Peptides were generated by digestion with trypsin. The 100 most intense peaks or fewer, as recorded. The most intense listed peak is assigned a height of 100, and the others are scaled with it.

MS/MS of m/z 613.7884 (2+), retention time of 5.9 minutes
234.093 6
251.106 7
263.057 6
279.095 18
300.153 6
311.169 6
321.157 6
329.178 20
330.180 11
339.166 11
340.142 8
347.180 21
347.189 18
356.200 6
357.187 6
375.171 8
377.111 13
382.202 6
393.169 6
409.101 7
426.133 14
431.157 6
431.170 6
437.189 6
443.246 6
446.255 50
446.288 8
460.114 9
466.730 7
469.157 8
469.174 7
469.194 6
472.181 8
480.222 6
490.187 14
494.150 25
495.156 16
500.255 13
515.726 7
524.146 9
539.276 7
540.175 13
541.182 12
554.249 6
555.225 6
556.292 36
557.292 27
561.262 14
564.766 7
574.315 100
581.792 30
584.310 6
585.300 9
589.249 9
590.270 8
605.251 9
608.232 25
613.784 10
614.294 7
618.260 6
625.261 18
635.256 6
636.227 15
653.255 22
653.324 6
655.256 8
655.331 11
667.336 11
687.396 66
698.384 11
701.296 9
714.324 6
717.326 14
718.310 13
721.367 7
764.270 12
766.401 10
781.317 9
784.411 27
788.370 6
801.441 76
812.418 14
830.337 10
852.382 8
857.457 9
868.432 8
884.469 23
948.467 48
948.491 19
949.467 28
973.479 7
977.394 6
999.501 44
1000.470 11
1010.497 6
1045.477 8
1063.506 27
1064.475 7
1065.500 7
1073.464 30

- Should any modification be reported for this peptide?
  Yes, this peptide has oxidation on M3.

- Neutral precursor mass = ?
  By the relation M = (m/z − 1.00728) × 2, M is 1225.562 Da.

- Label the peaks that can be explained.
  347.189: y3
446.255: y4
574.315: y5
687.396: y6
801.441: y7
948.491: y8
1063.506: y9
279.095: b2
426.133: b3
540.175: b4
653.255: b5
781.317: b6
329.178: y3-H2O
784.411: y7-NH3
999.501: y9-CH4SO
1045.477: y9-H2O
635.256: b5-H2O
636.227: b5-NH3
251.106: a2
625.261: a5
613.784: precursor^2+
300.153: VEA internal
377.111: DM(+15.99)N internal

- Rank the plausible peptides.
  YDM(+15.99)NIQVEAK
Match probability: 0.99
Lower-ranked matches: none found

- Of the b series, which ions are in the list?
  b2, b3, b4, b5 and b6.